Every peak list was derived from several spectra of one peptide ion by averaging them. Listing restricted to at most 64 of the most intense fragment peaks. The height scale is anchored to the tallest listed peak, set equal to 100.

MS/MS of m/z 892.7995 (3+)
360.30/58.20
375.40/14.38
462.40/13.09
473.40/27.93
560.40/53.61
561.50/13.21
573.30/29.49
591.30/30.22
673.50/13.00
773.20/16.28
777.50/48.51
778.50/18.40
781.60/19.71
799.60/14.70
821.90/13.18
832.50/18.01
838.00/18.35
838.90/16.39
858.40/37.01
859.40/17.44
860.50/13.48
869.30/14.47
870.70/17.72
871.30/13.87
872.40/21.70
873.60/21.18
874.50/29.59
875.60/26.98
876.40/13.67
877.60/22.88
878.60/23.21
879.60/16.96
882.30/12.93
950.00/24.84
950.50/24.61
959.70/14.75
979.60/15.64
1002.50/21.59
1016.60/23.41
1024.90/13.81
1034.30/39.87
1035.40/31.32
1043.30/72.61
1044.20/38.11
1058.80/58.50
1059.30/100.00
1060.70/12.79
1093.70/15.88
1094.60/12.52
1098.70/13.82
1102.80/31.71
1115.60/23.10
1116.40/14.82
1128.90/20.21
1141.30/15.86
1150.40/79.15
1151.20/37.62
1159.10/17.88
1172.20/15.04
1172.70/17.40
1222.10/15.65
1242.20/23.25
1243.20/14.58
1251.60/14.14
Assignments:
y3 +GQR: 360.30
y4 +I: 473.40
y5 +S: 560.40
y6 +L: 673.50
y9 +GDN: 959.70
y10 +G: 1016.60
y15++: 781.60
y16++ +L: 838.00
y19++ +LGL: 979.60
y22++ +GLQ: 1128.90
y23++ +S: 1172.20
b6: 591.30
b8 +QL: 832.50
b21++: 1059.30
b22++ +S: 1102.80
b23++ +I: 1159.10
b11-NH3: 1098.70
b22-H2O++: 1093.70
b23-H2O++: 1150.40
b6-H2O or y11++: 573.30
b20++ or b10: 1002.50
y5 isotope: 561.50
Best hit: SFVSGLQLGLLSEVTEGGDNLSIGQR
Reliability: 0.99
Other possibilities: none in contention
Monoisotopic mass: 2675.3766 Da
Matched intensity: 40%
From protein: ATP-binding cassette sub-family C member 2 (Abcc2, Q63120)

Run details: Origin (species): Rattus norvegicus. Fragmentation by CID. Fragments were measured at unit resolution, so match them within 0.5 m/z.